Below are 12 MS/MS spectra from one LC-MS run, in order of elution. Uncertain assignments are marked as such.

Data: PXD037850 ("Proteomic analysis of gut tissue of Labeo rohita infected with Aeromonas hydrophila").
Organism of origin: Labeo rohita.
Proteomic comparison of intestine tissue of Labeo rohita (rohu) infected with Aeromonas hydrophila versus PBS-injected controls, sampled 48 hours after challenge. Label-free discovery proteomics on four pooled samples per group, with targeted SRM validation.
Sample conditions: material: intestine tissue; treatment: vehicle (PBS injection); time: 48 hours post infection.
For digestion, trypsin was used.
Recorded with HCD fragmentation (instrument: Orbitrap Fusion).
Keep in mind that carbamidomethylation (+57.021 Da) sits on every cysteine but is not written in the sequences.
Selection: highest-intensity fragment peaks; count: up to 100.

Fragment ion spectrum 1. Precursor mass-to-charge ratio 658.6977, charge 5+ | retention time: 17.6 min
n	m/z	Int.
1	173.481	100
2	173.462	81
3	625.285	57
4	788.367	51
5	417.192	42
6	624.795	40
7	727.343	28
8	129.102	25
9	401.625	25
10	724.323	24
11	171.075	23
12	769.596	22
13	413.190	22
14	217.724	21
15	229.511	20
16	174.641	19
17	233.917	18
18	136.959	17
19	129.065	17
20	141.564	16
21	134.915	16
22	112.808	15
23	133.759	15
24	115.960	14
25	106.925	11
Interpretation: unidentified

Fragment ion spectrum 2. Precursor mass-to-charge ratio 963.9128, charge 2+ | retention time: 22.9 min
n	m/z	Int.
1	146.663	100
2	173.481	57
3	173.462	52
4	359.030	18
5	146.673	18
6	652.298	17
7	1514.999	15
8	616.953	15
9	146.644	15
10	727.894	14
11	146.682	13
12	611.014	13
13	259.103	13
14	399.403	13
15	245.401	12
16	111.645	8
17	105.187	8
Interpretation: MYNSREDFMTNNNYK [50%]
Ions assigned: 652.298 b5

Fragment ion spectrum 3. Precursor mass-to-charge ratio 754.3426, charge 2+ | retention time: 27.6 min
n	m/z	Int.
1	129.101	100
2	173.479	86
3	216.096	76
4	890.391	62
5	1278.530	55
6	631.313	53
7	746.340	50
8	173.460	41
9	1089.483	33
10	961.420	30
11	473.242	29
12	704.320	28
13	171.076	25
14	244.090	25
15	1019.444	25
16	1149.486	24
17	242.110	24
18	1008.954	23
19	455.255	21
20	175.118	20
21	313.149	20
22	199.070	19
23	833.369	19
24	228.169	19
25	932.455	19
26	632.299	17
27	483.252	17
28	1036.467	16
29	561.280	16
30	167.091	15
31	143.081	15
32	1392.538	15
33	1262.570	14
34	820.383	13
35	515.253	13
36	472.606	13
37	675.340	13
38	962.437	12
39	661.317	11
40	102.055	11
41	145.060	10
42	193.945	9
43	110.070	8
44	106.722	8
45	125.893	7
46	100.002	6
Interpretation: unknown

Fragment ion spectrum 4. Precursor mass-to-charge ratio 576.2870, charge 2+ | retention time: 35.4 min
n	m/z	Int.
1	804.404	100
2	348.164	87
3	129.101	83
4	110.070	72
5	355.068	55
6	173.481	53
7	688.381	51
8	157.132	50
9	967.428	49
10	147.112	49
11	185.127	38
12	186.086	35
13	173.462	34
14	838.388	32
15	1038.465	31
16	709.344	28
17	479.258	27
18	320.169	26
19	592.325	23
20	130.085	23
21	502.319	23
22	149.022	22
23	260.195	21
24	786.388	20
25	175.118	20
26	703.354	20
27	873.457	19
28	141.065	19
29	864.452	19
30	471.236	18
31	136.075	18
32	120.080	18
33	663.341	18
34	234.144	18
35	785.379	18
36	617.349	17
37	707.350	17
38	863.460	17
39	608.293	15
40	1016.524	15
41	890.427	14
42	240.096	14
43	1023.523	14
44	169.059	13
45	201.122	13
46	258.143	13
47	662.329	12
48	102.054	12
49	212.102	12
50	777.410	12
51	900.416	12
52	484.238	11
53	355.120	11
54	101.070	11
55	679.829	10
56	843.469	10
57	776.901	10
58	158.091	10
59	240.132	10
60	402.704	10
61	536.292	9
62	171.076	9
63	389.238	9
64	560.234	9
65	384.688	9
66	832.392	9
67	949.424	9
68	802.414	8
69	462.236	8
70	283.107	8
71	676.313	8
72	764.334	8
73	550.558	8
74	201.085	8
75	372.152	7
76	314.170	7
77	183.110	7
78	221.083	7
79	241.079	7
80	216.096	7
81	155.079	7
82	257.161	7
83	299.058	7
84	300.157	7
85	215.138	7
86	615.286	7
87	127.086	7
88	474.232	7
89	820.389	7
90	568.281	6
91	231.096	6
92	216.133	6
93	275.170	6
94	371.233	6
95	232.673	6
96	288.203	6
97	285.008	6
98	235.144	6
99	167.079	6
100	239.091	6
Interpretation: LAEETEGFQK [90%]
PTMs: none
Bond coverage: 8 of 9
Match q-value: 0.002
Ions assigned: 147.112 y1; 275.170 y2; 479.258 y4; 608.293 y5; 709.344 y6; 838.388 y7; 967.428 y8; 1038.465 y9; 185.127 b2; 314.170 b3; 129.101 y1-H2O; 130.085 y1-NH3; 257.161 y2-H2O; 258.143 y2-NH3; 949.424 y8-H2O; 157.132 a2; 101.070 immonium Q; 102.054 immonium E; 120.080 immonium F

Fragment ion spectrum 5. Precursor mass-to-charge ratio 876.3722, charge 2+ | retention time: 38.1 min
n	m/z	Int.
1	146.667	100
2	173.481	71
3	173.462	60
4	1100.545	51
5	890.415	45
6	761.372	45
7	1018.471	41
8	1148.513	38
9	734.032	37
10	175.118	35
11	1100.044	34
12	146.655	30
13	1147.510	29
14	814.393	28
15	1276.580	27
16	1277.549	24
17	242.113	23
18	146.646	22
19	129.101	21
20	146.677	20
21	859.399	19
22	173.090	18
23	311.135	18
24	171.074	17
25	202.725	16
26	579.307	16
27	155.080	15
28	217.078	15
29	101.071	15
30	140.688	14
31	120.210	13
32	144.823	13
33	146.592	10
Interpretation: AESGMEEQETEEAGVR [90%]
PTMs: none
Bond coverage: 5 of 15
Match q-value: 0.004
Ions assigned: 175.118 y1; 761.372 y7; 890.415 y8; 1018.471 y9; 1147.510 y10; 173.090 a2; 101.071 immonium Q; 1148.513 y10 iso1

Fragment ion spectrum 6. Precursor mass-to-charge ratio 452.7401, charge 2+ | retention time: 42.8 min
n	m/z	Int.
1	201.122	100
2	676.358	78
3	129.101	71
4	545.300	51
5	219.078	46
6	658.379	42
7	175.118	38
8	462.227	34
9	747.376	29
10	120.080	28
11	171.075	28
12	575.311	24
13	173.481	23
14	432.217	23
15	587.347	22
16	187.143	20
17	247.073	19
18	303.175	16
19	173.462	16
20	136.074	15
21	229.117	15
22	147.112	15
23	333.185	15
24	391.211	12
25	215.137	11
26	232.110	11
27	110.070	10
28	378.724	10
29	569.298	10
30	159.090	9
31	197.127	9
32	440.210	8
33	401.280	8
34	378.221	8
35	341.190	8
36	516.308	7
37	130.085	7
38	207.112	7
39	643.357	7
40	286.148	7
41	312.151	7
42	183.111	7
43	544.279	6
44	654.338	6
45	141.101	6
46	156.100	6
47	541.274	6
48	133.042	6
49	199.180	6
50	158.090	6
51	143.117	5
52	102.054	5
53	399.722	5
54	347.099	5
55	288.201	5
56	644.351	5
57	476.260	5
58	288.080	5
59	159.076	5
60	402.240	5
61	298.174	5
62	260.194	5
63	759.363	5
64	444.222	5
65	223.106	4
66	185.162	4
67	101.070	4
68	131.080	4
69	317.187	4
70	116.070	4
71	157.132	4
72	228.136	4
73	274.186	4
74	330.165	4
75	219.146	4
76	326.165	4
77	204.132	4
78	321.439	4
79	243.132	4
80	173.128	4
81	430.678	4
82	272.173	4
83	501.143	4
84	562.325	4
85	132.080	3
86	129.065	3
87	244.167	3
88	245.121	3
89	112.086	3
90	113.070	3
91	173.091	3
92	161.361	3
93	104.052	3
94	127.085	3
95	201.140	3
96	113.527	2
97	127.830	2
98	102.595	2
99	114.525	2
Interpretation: DITLEASR [75%]
Ions assigned: 175.118 y1; 333.185 y3; 462.227 y4; 575.311 y5; 676.358 y6; 229.117 b2; 330.165 b3; 158.090 y1-NH3; 245.121 y2-NH3; 223.106 y4-NH3(2+); 312.151 b3-H2O; 201.122 a2; 444.222 p-NH3(2+); 102.054 immonium E; 112.086 immonium R-NH3

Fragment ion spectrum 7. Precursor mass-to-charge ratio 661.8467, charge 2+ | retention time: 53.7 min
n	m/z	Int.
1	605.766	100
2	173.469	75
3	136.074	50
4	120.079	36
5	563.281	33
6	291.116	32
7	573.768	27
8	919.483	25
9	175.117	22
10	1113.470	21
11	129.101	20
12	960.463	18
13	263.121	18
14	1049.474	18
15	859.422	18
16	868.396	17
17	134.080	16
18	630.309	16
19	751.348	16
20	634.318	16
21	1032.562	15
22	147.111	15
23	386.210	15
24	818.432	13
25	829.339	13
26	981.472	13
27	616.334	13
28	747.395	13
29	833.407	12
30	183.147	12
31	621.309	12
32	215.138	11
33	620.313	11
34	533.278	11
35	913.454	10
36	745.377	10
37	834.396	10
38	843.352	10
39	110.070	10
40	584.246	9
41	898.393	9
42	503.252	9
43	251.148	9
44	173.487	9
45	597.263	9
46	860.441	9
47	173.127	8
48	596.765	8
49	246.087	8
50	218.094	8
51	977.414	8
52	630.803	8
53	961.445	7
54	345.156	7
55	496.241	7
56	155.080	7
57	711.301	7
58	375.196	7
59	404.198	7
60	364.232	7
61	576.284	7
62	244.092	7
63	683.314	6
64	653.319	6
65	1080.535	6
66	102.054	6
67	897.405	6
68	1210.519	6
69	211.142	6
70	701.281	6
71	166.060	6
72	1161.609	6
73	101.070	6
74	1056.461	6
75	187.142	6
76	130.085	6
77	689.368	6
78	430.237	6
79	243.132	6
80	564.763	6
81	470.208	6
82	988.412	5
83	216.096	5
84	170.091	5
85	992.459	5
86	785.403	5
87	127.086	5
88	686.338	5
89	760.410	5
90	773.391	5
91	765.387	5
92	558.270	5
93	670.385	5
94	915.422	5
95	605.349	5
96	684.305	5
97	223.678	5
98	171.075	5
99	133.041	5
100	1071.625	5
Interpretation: TNGFITLCIQR [40%]
Ions assigned: 175.117 y1; 576.284 y4; 689.368 y5; 216.096 b2; 634.318 b6; 747.395 b7; 773.391 y6-NH3; 1032.562 y8-H2O; 653.319 p-NH3(2+); 101.070 immonium Q; 120.079 immonium F; 133.041 immonium C(cam)
Probably mixed in: KSVQQVDQLTNELQAER/3 at m/z 662.68, with 375.196 y3; 503.252 y4; 616.334 y5; 670.385 b6; 745.377 y6; 785.403 b7; 859.422 y7; 960.463 y8

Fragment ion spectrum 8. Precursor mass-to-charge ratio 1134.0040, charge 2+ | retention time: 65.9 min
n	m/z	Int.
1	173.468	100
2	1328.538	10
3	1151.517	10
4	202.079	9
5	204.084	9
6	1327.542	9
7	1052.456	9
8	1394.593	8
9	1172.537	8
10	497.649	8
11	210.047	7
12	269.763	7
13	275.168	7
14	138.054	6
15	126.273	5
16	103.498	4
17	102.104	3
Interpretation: SNLGEGAEDGSVVSDDMESLQK [60%]
Ions assigned: 275.168 y2; 1052.456 y9; 1151.517 y10; 202.079 b2

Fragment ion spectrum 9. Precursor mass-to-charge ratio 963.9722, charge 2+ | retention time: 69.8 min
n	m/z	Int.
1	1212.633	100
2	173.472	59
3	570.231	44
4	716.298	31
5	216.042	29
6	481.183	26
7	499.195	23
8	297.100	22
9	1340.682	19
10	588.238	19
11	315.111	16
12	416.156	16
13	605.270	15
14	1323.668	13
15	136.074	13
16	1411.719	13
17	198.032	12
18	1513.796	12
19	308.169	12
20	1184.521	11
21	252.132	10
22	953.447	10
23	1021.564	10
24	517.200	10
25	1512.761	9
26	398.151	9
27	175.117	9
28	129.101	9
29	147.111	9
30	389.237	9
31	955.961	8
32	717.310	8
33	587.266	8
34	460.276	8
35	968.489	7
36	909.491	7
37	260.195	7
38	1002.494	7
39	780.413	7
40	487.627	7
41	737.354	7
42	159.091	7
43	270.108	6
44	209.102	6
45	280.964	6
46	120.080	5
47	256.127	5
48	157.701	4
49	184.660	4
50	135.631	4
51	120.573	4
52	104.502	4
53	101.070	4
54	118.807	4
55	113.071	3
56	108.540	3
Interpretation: not identified

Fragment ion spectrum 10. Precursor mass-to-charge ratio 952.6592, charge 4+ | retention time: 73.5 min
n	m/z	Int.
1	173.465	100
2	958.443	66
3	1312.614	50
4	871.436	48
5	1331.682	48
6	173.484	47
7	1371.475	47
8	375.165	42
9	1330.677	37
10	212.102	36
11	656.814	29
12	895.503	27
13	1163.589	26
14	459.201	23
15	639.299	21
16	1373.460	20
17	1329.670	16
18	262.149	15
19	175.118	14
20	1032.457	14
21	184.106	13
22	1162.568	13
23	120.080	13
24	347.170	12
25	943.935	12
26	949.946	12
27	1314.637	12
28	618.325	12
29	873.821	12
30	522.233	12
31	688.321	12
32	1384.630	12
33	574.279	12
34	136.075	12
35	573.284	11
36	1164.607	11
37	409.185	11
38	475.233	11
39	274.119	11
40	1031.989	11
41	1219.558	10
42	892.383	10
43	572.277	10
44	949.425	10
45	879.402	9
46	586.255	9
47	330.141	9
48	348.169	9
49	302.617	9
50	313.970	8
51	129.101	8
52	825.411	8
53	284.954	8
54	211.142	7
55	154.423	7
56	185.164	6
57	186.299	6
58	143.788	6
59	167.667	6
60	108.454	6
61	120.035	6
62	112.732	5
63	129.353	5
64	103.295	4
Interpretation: DGPMCMHDNQGGAPNYFPNSFSAPDTQPHFVESR [60%]
Ions assigned: 175.118 y1; 262.149 y2; 871.436 y7; 1312.614 y11; 656.814 y11(2+); 958.443 y17(2+); 639.299 y17(3+); 688.321 y18(3+); 1371.475 b13; 375.165 internal-PNY; 522.233 internal-PNYF; 120.080 immonium F; 136.075 immonium Y

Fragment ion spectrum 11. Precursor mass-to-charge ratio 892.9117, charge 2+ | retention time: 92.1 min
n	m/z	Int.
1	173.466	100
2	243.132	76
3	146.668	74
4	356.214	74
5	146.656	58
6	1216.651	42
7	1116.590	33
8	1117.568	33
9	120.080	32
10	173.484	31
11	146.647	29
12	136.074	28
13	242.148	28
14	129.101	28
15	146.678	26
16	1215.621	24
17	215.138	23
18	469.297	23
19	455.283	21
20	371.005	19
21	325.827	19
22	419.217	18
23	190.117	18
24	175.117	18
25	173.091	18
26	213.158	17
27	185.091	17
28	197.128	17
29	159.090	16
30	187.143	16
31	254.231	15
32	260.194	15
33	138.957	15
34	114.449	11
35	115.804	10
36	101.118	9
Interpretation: unknown

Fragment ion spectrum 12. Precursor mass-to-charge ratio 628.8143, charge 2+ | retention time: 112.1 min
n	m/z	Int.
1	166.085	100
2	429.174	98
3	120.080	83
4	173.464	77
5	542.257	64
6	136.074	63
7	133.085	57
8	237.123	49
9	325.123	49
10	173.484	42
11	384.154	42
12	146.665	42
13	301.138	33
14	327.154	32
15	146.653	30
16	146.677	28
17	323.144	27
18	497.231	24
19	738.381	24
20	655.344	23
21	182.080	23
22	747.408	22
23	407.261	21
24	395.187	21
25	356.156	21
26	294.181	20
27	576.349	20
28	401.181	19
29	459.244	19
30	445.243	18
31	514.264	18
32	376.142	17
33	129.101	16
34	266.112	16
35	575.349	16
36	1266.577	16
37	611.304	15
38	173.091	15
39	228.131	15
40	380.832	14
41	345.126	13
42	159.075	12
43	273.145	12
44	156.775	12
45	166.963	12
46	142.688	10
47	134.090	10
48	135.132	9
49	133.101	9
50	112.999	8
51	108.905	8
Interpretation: no reliable match